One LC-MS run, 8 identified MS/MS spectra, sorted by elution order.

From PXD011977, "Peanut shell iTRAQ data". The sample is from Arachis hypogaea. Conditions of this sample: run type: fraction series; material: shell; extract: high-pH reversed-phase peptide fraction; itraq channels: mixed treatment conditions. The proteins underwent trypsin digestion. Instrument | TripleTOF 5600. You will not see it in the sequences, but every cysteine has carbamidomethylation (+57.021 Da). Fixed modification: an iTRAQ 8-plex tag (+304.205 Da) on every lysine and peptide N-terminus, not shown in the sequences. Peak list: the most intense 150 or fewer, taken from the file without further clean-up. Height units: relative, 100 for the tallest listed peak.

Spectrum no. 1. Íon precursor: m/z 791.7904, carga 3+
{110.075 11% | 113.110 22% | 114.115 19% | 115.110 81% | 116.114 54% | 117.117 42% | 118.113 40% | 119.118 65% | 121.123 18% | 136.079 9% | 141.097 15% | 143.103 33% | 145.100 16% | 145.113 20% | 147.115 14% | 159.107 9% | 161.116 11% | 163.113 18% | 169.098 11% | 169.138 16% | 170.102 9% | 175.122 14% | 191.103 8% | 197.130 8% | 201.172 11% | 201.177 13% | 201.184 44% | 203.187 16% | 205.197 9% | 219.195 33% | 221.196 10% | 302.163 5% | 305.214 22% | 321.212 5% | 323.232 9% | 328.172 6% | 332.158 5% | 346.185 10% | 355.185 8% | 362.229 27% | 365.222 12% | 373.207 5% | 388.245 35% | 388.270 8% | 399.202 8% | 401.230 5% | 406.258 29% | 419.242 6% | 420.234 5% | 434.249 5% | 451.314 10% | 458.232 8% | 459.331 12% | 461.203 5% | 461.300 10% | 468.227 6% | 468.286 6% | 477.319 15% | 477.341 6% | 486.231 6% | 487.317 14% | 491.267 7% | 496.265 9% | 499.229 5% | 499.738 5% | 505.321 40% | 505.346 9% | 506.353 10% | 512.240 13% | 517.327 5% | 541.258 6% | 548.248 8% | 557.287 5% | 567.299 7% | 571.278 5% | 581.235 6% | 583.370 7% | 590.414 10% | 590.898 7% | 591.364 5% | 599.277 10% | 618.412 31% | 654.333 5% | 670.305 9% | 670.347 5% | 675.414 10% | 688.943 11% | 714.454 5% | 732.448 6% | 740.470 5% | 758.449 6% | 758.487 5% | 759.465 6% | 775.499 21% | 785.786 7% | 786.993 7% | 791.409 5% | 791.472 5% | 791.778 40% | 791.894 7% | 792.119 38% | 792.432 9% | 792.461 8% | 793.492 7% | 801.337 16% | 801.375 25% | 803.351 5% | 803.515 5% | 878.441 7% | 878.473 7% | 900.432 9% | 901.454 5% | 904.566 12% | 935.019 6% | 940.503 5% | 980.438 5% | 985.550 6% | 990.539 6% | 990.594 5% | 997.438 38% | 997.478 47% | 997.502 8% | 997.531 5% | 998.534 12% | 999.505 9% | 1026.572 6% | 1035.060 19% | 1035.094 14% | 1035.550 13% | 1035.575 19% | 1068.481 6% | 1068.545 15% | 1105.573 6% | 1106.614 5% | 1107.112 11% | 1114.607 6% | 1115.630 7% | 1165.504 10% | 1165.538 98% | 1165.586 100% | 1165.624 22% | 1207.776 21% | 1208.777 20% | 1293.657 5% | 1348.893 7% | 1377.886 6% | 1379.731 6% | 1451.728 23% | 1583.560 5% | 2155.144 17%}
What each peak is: 113.110 reporter ion; 114.115 reporter ion; 115.110 reporter ion; 116.114 reporter ion; 117.117 reporter ion; 118.113 reporter ion; 119.118 reporter ion; 175.122 y1; 305.214 tag ion; 328.172 internal-PVM; 332.158 y3-NH3; 365.222 internal-PAPV; 406.258 b1; 477.341 a2; 487.317 b2-H2O; 505.321 b2; 512.240 y4; 567.299 internal-PAPVMA; 590.414 a3; 599.277 y5; 618.412 b3; 670.305 y6; 688.943 b8^2; 758.487 b5-H2O; 785.786 p-H2O^3; 786.993 b10^2; 878.473 y14^2; 900.432 y8; 935.019 y15^2; 980.438 y9-NH3; 997.478 y9; 1165.586 y11
Suggested sequence: TVIGTKPAPVMASYSSR
Confidence: 0.99
Chemical formula: C91[13C]14H177N27[15N]2O30S
Precursor mass error: +6.2 ppm
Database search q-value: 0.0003
Measured neutral mass: 2372.349 Da

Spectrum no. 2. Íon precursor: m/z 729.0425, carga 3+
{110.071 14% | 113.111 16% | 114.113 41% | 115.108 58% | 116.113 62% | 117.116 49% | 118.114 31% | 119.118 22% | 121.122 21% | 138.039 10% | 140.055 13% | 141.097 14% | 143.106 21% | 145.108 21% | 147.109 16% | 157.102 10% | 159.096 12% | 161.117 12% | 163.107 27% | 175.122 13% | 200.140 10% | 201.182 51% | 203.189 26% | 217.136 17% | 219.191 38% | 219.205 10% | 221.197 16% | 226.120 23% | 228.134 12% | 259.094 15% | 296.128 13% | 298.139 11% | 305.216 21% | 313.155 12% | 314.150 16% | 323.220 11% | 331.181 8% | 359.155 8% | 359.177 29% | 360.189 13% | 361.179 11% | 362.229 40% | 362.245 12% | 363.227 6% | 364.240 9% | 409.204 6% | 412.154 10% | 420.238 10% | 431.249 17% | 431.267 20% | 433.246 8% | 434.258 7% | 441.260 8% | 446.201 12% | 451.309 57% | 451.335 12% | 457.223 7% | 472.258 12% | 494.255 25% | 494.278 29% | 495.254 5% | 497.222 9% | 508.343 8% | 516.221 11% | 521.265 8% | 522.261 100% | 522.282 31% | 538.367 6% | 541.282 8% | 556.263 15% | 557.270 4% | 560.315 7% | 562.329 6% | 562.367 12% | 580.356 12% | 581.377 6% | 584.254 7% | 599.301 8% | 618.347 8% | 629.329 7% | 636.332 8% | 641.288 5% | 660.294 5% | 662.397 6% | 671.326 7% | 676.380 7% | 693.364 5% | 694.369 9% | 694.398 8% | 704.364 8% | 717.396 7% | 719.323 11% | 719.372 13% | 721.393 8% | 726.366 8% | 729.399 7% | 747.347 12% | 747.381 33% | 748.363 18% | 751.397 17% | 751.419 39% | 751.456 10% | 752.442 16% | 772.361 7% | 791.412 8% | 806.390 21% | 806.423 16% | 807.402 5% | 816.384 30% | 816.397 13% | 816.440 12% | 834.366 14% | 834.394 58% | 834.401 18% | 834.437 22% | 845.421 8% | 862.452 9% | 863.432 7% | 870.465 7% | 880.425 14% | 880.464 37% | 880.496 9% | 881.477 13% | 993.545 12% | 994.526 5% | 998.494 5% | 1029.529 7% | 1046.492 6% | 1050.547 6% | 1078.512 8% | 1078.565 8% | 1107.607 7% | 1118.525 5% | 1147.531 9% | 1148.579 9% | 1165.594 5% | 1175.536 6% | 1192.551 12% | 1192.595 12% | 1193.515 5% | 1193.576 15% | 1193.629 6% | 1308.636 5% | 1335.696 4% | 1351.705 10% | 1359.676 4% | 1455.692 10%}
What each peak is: 113.111 reporter ion; 114.113 reporter ion; 115.108 reporter ion; 116.113 reporter ion; 117.116 reporter ion; 118.114 reporter ion; 119.118 reporter ion; 121.122 reporter ion; 362.229 b1; 446.201 internal-SPFN; 451.309 y1; 522.261 b2; 557.270 internal-PQSPF; 580.356 y2; 676.380 y3-H2O; 694.398 y3; 751.419 y4; 816.397 b5-H2O; 834.401 b5; 862.452 y5-H2O; 863.432 y5-NH3; 880.464 y5; 993.545 y6; 1078.512 b7; 1175.536 b8-NH3; 1192.551 b8; 1351.705 y9
Suggested sequence: GCPQSPFNIEGNEK
Confidence: 0.99
Chemical formula: C80[13C]14H149N25[15N]2O30S
Precursor mass error: -1.7 ppm
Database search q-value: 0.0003
Measured neutral mass: 2184.106 Da

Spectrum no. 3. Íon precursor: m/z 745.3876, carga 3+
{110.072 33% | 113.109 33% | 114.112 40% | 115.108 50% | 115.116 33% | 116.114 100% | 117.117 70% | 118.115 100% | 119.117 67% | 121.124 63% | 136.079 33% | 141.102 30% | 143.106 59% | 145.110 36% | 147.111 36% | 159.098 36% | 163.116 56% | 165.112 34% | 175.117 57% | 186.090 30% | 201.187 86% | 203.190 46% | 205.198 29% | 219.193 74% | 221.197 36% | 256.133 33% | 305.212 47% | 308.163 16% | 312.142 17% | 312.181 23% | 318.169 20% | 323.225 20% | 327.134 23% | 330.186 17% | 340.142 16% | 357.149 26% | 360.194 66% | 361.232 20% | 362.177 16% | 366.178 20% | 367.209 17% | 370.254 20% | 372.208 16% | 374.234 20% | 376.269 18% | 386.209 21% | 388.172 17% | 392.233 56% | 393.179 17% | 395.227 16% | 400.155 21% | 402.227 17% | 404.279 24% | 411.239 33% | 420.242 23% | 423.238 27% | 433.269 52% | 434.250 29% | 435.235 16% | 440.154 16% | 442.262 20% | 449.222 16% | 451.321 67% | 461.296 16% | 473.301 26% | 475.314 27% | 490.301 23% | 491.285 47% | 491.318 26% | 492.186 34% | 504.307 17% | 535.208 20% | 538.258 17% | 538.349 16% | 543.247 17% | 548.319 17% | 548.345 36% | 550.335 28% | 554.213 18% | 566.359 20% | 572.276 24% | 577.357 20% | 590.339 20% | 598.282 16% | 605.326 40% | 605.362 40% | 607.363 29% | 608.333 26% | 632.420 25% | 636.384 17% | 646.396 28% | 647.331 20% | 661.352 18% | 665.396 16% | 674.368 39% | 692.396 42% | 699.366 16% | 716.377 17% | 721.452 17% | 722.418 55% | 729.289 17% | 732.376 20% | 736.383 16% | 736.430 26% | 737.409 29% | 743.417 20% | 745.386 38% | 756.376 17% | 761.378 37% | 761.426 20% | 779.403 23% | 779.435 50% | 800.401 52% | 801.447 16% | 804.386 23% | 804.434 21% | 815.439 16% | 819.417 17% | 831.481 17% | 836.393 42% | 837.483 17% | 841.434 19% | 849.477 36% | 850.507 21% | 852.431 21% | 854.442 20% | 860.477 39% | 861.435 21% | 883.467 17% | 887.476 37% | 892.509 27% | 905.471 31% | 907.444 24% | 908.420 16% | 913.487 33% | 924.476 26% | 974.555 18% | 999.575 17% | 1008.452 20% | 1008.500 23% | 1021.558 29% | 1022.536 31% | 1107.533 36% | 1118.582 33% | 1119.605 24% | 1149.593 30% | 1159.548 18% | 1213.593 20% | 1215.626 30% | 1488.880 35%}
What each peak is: 110.072 immonium H; 113.109 reporter ion; 114.112 reporter ion; 115.108 reporter ion; 115.116 reporter ion; 116.114 reporter ion; 117.117 reporter ion; 118.115 reporter ion; 119.117 reporter ion; 175.117 y1; 312.181 y2; 411.239 y3; 473.301 b2-H2O; 491.318 b2; 548.345 b3; 605.362 b4; 674.368 b5-H2O; 692.396 b5; 745.386 p^3; 761.426 b6-H2O; 779.435 b6; 800.401 y6; 892.509 b7; 913.487 y7; 1021.558 b8; 1118.582 b9-H2O; 1213.593 y10
Suggested sequence: SVGGSSLEDGQIELM(+15.99)VHR
Confidence: 0.99
Chemical formula: C86[13C]7H156N27[15N]O33S
Precursor mass error: +4.2 ppm
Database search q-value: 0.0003
Measured neutral mass: 2233.141 Da

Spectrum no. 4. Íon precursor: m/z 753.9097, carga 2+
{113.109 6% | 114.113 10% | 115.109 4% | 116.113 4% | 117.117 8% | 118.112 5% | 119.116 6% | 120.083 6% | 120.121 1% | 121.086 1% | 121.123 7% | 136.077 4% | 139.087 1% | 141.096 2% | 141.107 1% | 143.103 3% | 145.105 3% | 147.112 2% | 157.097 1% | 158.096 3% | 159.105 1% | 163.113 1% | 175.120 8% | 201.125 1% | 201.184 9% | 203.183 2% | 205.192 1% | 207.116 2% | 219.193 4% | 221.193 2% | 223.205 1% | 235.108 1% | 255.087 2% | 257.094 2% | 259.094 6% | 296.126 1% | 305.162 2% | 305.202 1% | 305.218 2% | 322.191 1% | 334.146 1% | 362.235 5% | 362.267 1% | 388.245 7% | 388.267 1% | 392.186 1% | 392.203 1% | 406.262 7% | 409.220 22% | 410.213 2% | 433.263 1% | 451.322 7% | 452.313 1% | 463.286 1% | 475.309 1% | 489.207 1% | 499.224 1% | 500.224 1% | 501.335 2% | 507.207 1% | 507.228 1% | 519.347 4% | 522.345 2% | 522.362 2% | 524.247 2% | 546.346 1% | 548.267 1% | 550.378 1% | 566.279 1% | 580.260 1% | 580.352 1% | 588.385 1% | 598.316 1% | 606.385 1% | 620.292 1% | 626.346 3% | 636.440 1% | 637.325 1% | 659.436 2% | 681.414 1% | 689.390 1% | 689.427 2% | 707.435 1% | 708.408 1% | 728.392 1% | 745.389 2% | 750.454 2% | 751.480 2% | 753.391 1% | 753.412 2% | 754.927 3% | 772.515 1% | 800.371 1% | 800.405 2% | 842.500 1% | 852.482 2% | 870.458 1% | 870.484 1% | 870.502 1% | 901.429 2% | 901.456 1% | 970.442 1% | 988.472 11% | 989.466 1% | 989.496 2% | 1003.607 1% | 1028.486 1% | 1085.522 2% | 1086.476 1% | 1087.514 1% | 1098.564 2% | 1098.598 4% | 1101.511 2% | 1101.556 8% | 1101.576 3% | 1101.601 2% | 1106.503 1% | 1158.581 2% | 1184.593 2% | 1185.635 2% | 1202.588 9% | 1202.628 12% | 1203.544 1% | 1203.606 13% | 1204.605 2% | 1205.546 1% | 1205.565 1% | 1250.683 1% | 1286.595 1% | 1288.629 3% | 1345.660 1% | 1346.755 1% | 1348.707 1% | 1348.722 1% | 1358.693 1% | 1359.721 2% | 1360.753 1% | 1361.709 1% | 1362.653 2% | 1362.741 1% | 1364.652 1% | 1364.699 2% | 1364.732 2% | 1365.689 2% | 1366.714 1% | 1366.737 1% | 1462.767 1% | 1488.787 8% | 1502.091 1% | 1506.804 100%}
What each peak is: 113.109 reporter ion; 114.113 reporter ion; 115.109 reporter ion; 116.113 reporter ion; 117.117 reporter ion; 118.112 reporter ion; 119.116 reporter ion; 120.121 reporter ion; 136.077 immonium Y; 158.096 y1-NH3; 175.120 y1; 305.162 y2-NH3; 322.191 y2; 392.186 y3-NH3; 406.262 b1; 409.220 y3; 501.335 b2-H2O; 507.228 y4-NH3; 519.347 b2; 524.247 y4; 606.385 b3; 637.325 y5; 689.427 b4-H2O; 707.435 b4; 745.389 p-NH3^2; 800.405 y6; 852.482 b5-H2O; 870.484 b5; 901.429 y7; 988.472 y8; 1098.598 b7; 1101.556 y9; 1185.635 b8; 1506.804 p
Suggested sequence: TISTYIDSFR
Confidence: 0.99
Chemical formula: C61[13C]7H107N16[15N]O21
Precursor mass error: +1.1 ppm
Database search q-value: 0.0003
Measured neutral mass: 1505.805 Da

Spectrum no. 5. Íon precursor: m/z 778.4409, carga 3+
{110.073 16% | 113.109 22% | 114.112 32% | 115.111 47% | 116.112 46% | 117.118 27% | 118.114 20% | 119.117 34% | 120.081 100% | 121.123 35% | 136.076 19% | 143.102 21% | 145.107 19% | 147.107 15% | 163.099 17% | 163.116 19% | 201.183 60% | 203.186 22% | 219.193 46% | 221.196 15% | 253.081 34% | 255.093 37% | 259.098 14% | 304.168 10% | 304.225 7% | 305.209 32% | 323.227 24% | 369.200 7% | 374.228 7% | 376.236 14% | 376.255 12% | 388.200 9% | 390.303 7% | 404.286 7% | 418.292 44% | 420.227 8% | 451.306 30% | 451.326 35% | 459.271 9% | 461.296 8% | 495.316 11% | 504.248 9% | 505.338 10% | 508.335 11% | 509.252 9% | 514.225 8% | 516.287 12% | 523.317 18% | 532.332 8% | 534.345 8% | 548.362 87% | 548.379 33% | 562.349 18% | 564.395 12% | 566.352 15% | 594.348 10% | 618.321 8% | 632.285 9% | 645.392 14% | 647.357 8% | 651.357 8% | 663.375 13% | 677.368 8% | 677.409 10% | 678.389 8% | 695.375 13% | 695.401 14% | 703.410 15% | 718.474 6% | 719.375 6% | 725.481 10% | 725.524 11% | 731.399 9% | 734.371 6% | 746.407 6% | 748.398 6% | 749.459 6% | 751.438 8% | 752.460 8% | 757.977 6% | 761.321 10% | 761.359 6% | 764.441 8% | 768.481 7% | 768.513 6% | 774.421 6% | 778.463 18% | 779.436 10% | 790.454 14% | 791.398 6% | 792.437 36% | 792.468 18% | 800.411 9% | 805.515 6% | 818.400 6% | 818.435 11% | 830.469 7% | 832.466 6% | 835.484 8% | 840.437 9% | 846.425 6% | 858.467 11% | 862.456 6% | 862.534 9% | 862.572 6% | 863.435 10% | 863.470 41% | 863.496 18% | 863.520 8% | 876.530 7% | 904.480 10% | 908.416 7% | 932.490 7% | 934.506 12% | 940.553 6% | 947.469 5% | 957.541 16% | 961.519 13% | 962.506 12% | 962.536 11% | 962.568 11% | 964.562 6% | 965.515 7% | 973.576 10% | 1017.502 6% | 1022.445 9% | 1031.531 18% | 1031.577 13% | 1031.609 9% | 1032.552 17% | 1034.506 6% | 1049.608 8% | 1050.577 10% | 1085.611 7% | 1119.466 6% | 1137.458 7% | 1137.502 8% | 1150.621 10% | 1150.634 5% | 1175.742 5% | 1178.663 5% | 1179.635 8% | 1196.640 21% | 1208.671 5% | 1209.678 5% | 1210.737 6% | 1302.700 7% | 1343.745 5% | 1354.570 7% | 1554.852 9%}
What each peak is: 113.109 reporter ion; 114.112 reporter ion; 115.111 reporter ion; 116.112 reporter ion; 117.118 reporter ion; 118.114 reporter ion; 119.117 reporter ion; 390.303 a1; 418.292 b1; 451.326 y1; 505.338 b2; 534.345 a3; 548.379 y2; 562.349 b3; 645.392 b4-H2O; 677.368 y10-H2O^2; 718.474 y4; 764.441 a5; 774.421 b5-H2O; 792.437 b5; 805.515 y5; 835.484 a6; 862.534 y6; 863.470 b6; 962.536 b7; 973.576 y7-NH3; 1031.577 b8-H2O; 1196.640 b9
Suggested sequence: ISGTEAVSFFQGSGLPK
Confidence: 0.99
Chemical formula: C92[13C]14H169N25[15N]2O31
Precursor mass error: +5.2 ppm
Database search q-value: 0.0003
Measured neutral mass: 2332.301 Da

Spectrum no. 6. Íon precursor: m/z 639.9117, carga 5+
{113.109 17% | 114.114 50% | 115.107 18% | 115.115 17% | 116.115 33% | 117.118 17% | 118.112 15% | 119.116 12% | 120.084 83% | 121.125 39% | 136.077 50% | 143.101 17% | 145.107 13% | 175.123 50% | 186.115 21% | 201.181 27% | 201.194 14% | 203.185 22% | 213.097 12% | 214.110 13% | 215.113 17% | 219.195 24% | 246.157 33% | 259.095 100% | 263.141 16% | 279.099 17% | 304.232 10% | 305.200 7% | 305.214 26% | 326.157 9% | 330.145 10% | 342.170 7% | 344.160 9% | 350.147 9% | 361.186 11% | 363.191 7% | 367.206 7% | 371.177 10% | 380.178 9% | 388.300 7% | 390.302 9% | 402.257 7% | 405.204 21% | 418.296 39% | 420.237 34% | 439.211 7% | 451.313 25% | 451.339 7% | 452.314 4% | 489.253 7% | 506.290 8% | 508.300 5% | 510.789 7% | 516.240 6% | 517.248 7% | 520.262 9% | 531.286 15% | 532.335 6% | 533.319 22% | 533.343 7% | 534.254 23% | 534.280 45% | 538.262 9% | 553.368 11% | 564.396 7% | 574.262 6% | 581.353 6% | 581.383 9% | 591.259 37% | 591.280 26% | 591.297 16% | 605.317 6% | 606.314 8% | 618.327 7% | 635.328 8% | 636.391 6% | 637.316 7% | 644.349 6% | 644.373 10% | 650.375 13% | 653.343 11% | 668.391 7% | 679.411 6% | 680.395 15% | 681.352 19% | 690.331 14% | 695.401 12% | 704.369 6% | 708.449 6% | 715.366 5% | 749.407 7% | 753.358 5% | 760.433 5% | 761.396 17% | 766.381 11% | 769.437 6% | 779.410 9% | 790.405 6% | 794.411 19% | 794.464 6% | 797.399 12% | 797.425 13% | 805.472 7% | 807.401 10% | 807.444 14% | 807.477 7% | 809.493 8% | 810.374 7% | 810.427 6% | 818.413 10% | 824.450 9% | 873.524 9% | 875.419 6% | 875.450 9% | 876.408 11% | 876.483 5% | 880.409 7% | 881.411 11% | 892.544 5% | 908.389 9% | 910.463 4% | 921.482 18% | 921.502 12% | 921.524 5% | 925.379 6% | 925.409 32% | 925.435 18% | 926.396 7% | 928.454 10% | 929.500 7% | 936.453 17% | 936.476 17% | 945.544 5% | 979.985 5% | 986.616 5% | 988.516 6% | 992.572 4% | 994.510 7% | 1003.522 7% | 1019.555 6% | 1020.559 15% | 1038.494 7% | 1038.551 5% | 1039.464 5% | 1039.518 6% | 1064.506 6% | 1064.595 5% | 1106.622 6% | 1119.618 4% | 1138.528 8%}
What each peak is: 113.109 reporter ion; 114.114 reporter ion; 115.107 reporter ion; 115.115 reporter ion; 116.115 reporter ion; 117.118 reporter ion; 118.112 reporter ion; 119.116 reporter ion; 136.077 immonium Y; 405.204 y3; 420.237 b1; 506.290 a2; 516.240 y4-H2O; 517.248 b2-NH3; 534.254 y4; 534.280 b2; 591.280 y5; 653.343 a3; 681.352 b3; 690.331 y6; 695.401 internal-KFD; 794.464 internal-KFDV; 810.374 b4; 876.408 y8; 908.389 b5-NH3; 925.409 b5; 979.985 b11^2; 1020.559 internal-PEKFDV; 1038.494 b6; 1039.464 y9; 1138.528 y10
Suggested sequence: DNFEDLPEKFDVVYDAVGETER
Confidence: 0.99
Chemical formula: C128[13C]14H215N33[15N]2O48
Precursor mass error: -20.3 ppm
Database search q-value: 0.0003
Measured neutral mass: 3194.522 Da

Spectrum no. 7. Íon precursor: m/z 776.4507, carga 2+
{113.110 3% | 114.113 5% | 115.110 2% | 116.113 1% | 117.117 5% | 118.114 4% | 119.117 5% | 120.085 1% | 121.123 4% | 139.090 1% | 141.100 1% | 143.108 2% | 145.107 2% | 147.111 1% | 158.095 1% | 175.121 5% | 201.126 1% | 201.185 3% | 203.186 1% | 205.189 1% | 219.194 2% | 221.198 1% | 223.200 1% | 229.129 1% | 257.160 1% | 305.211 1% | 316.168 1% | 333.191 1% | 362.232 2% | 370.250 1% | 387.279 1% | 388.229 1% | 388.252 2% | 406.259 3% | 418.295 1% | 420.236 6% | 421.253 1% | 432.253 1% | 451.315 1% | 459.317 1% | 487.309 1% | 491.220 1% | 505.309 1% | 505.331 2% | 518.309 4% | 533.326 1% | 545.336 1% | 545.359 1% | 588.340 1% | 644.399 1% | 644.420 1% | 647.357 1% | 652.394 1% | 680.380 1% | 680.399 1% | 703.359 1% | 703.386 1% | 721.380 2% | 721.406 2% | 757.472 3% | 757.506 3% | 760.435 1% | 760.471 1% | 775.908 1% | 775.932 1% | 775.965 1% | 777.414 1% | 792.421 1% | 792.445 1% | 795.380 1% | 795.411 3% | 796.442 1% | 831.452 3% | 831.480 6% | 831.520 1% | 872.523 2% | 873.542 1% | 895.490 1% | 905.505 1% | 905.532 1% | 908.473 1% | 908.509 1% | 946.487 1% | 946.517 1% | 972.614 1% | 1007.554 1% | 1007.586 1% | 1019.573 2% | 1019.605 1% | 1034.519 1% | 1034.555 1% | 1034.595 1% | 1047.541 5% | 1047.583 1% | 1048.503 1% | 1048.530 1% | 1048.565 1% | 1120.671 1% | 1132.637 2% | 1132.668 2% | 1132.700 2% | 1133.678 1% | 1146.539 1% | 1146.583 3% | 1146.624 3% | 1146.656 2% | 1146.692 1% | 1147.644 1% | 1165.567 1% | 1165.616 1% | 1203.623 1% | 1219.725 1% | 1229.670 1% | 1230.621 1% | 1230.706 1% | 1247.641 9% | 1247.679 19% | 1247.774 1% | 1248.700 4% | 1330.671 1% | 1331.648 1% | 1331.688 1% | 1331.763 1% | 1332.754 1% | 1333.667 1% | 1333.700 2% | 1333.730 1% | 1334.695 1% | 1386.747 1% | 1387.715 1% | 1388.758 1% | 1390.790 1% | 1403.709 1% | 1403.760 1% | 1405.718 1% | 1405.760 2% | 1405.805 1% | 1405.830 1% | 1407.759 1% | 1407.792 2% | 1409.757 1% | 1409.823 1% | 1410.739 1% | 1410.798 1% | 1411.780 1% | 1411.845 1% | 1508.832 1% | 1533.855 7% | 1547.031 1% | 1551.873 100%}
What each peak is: 113.110 reporter ion; 114.113 reporter ion; 115.110 reporter ion; 116.113 reporter ion; 117.117 reporter ion; 118.114 reporter ion; 119.117 reporter ion; 158.095 y1-NH3; 175.121 y1; 229.129 y2-NH3; 316.168 y3-NH3; 333.191 y3; 370.250 y7-H2O^2; 420.236 b1; 432.253 y4; 505.331 a2; 533.326 b2; 545.336 y5; 644.420 y6; 652.394 a3; 680.399 b3; 757.506 y7; 795.411 b4; 872.523 y8; 908.509 b5; 1007.586 b6; 1019.573 y9; 1120.671 b7; 1132.668 y10; 1133.678 y10 isotope; 1219.725 b8
Suggested sequence: DLFDIVIVSAR
Confidence: 0.90
Chemical formula: C64[13C]7H118N17[15N]O20
Precursor mass error: -6.9 ppm
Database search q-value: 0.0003
Measured neutral mass: 1550.887 Da
Looks chimeric with: TVTDALEMLVR, 2+, precursor 776.45. Ions: 647.357 y5; 721.406 b4; 792.445 b5; 831.480 y7; 905.532 b6; 1146.624 y10; 1165.616 b8

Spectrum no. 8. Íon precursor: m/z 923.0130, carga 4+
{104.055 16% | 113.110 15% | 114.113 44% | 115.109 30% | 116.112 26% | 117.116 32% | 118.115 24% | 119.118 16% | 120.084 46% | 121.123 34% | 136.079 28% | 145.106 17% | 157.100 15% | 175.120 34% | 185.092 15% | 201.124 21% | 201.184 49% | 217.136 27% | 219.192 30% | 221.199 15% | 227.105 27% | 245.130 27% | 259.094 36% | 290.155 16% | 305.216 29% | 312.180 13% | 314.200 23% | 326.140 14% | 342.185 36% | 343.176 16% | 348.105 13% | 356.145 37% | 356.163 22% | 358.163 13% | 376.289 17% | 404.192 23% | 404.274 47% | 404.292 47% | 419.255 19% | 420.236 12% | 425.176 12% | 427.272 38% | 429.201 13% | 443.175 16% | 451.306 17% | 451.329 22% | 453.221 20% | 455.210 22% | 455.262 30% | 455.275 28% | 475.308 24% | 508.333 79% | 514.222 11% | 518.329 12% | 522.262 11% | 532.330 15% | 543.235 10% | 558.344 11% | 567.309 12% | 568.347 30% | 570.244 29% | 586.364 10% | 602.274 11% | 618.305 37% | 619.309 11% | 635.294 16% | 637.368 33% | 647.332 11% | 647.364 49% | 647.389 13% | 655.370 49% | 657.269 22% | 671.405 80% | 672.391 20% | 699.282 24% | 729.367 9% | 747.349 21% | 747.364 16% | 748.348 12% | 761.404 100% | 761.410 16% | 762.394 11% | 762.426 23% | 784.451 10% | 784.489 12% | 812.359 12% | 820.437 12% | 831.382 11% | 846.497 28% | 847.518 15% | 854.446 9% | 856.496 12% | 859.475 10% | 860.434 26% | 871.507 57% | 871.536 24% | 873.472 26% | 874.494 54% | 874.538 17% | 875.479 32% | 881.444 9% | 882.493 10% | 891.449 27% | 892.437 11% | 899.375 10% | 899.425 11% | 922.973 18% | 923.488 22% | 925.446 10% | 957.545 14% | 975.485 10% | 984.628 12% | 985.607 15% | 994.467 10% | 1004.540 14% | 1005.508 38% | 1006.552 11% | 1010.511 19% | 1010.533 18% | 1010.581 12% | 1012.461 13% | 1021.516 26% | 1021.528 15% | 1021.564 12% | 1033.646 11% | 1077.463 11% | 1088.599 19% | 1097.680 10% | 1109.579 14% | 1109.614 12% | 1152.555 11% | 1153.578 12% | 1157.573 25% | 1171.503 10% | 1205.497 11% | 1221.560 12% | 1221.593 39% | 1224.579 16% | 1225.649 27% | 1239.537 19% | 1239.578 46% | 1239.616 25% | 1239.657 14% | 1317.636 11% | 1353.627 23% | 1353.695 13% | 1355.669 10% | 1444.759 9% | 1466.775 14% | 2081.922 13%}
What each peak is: 104.055 immonium M; 113.110 reporter ion; 114.113 reporter ion; 115.109 reporter ion; 116.112 reporter ion; 117.116 reporter ion; 118.115 reporter ion; 119.118 reporter ion; 356.145 internal-PEE; 358.163 internal-EEV; 376.289 a1; 404.274 b1; 443.175 internal-SPEE; 455.210 internal-PEEV; 455.262 internal-PPFI; 475.308 b2; 508.333 y2; 532.330 b3; 568.347 internal-PPFII; 647.364 b4; 671.405 y3; 699.282 internal-PEEVDE; 761.410 b5; 784.489 y4; 846.497 a6; 856.496 b6-H2O; 871.507 y5; 874.494 b6; 1021.528 b7; 1097.680 y7; 1152.555 b8; 1221.593 b9-H2O; 1225.649 y19^2; 1239.616 b9
Suggested sequence: VAGDNIM(+15.99)MSPPFIISPEEVDELISIYGK
Confidence: 0.90
Chemical formula: C152[13C]14H266N36[15N]2O51S2
Precursor mass error: +26.8 ppm
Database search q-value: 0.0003
Measured neutral mass: 3688.023 Da